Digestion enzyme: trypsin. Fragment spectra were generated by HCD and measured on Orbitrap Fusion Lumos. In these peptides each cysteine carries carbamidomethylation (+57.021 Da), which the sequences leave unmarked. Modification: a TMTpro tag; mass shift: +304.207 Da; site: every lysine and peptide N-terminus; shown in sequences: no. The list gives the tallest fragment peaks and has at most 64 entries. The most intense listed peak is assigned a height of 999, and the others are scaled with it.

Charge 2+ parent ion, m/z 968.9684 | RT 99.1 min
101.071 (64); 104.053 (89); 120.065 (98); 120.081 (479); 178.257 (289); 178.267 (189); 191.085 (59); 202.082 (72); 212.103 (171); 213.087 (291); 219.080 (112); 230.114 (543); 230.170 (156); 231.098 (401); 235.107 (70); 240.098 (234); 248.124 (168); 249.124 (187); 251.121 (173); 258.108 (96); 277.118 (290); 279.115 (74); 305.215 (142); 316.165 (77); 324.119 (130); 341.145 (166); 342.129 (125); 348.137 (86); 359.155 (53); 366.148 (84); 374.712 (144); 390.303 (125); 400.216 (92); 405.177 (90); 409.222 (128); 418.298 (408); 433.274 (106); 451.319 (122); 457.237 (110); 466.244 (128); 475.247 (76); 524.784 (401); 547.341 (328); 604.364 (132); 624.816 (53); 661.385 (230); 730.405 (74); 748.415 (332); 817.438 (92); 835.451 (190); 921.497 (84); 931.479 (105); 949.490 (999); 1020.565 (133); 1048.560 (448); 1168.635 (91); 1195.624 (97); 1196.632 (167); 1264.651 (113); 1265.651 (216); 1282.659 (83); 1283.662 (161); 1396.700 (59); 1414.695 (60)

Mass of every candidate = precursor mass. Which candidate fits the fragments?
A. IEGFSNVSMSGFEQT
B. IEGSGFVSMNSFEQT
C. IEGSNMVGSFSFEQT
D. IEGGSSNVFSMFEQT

D
Matches (b and y ions) = 5 for A, 6 for B, 5 for C and 12 for D.

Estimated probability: 0.99
Peaks accounted for: immonium Q = 101.071, immonium M = 104.053, y1 = 120.065, immonium F = 120.081, int SM-CO = 191.085, int SN = 202.082, int SM = 219.080, y2-H2O = 230.114, y2-NH3 = 231.098, int FS = 235.107, int EQ-H2O = 240.098, y2 = 248.124, int FE-CO = 249.124, int MF-CO = 251.121, int EQ = 258.108, int FE = 277.118, int MF = 279.115, tag ion = 305.215, int FSM-H2O = 348.137, y3-H2O = 359.155, int FSM = 366.148, a1 = 390.303, int FEQ = 405.177, b1 = 418.298, b2 = 547.341, b3 = 604.364, b4 = 661.385, b5-H2O = 730.405, b5 = 748.415, b6-H2O = 817.438, b6 = 835.451, a7 = 921.497, b7-H2O = 931.479, b7 = 949.490, a8 = 1020.565, b8 = 1048.560, b9 = 1195.624, b10-H2O = 1264.651, b10 = 1282.659